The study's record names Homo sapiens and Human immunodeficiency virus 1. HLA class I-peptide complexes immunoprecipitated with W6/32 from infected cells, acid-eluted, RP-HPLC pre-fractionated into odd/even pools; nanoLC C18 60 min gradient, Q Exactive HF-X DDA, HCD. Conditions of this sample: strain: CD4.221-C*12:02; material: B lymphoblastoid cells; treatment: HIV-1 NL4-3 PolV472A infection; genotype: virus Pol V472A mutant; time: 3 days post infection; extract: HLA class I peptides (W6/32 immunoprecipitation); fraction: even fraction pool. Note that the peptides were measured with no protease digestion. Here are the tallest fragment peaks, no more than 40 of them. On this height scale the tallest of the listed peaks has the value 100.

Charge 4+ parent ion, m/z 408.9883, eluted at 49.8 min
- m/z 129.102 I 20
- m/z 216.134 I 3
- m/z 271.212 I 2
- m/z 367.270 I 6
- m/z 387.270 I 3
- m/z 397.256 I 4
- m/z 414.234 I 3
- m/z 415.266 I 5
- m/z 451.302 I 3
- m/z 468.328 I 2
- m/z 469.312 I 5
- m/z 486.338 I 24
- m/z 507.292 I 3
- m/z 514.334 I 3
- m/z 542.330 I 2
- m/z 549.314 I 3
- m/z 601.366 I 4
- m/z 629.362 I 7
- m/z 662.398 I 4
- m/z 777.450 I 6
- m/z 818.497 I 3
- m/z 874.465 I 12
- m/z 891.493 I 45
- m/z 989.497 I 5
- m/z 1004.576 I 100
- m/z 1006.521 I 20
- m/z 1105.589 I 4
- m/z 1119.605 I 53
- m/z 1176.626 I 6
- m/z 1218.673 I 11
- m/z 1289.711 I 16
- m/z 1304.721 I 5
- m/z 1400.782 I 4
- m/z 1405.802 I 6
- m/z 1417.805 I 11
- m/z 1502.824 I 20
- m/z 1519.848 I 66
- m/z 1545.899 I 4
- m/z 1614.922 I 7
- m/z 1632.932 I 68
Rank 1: SKKAVDWRLFRNI, 0.99
PTMs: none; Cleavages seen: 9 of 12; Protein match: Sodium-dependent phosphate transporter 1 (SLC20A1, Q8WUM9); Position in protein: 638-650; Taxon: Homo sapiens
Identified fragments:
216.134 → b2
387.270 → a4
397.256 → b4-H2O
414.234 → KAVD internal
415.266 → b4
486.338 → a5
514.334 → b5
549.314 → y4
601.366 → a6
629.362 → b6
662.398 → y5
818.497 → y6
1004.576 → y7
1119.605 → y8
1218.673 → y9
1289.711 → y10
1400.782 → y11-NH3
1417.805 → y11
1545.899 → y12
1632.932 → precursor